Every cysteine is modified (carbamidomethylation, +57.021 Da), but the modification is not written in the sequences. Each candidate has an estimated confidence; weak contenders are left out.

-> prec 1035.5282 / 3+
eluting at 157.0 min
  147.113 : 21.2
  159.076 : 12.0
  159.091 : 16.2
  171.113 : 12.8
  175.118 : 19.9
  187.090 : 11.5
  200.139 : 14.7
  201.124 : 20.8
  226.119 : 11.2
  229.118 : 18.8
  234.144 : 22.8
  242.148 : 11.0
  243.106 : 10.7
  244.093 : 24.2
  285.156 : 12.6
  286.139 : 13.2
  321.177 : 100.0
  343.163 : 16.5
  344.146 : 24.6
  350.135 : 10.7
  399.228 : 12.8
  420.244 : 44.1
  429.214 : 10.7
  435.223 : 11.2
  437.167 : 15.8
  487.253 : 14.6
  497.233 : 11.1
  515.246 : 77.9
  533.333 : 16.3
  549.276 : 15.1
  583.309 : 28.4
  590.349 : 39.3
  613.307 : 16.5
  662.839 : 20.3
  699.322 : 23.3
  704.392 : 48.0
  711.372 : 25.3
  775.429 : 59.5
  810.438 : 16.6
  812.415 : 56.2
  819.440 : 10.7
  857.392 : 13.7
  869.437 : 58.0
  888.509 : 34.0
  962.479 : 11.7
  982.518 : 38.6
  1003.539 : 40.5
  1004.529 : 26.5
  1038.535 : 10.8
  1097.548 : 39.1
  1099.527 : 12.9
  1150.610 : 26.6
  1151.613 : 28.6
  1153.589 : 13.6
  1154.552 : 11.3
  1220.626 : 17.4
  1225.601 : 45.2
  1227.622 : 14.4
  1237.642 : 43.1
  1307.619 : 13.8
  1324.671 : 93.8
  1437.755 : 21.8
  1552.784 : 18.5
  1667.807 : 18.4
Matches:
#1 KGEEAPSLGLDQVLDDLSSFDLANGLVSSK (confidence 98%)
PTMs: none; Monoisotopic mass: 3103.5561 Da; Mass error: +2.1 ppm; Explained intensity: 80%; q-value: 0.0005; Residues whose order the peaks leave open: K1-A5, P6-S7, L17-S18
Labelled peaks: 321.177 y3, 1324.671 b13, 515.246 b5, 775.429 y8, 869.437 b9, 812.415 b8, 704.392 y7, 1225.601 b12, 420.244 y4, 1237.642 y12, 1003.539 y10, 590.349 y6, 1097.548 b11, 982.518 b10, 888.509 y9, 1151.613 y11 isotope, 583.309 internal PSLGLD, 1150.610 y11, 344.146 internal LDD, 244.093 internal DQ, 699.322 b7, 234.144 y2, 1437.755 b14, 147.113 y1, 201.124 internal SL, 662.839 b13++, 229.118 internal LD, 1552.784 b15, 1667.807 b16, 343.163 internal DQV, 613.307 b12++, 533.333 y5, 437.167 internal SSFD, 549.276 b11++, 487.253 a5, 286.139 internal GLD, 171.113 internal LG, 285.156 internal NGL, 435.223 b9++, 497.233 b5-H2O, 243.106 internal ANG, 350.135 internal SFD

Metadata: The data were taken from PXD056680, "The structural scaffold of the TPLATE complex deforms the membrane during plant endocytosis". Species: Arabidopsis thaliana. Cleaved with trypsin.